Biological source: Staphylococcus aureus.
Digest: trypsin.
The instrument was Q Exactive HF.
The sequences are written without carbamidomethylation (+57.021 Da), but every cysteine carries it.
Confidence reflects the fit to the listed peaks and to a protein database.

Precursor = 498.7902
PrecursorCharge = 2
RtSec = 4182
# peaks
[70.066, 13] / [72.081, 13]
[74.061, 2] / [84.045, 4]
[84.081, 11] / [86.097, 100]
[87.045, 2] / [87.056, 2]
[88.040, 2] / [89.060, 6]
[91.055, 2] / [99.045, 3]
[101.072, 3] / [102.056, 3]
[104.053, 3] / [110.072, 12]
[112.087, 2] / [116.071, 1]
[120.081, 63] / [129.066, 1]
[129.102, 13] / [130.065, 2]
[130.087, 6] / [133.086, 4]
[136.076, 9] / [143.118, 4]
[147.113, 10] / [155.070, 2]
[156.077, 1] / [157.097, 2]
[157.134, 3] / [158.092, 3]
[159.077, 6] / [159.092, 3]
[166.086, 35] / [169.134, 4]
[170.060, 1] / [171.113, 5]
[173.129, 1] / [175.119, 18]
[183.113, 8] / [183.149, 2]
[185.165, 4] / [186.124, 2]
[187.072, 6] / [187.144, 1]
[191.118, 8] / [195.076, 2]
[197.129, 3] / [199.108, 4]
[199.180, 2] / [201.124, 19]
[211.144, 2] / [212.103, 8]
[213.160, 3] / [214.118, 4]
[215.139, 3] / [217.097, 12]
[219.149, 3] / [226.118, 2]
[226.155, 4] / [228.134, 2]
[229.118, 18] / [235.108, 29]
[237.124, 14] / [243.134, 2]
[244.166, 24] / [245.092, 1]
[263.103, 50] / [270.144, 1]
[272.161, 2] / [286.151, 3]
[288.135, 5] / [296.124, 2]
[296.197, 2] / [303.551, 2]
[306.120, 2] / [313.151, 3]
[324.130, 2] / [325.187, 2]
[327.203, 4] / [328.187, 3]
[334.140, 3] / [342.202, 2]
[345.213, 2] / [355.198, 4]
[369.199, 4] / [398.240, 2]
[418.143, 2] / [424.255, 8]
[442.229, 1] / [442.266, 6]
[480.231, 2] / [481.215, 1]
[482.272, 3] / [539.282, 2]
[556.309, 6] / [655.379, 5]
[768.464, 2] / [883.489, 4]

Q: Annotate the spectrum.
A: 147.113: y1, 244.166: y2, 345.213: y3, 442.266: y4, 556.309: y5, 655.379: y6, 768.464: y7, 883.489: y8, 229.118: b2, 342.202: b3, 129.102: y1-H2O, 130.087: y1-NH3, 226.155: y2-H2O, 327.203: y3-H2O, 424.255: y4-H2O, 539.282: y5-NH3, 270.144: y5-NH3 2+, 201.124: a2, 313.151: internal NPT, 328.187: internal DIV, 442.229: internal DIVN, 70.066: immonium P, 72.081: immonium V, 74.061: immonium T, 84.081: immonium K-NH3, 86.097: immonium L/I, 87.056: immonium N, 88.040: immonium D

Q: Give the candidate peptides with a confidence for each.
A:
1) IDIVNPTPK (0.99)

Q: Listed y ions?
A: y1, y2, y3, y4, y5, y6, y7 and y8.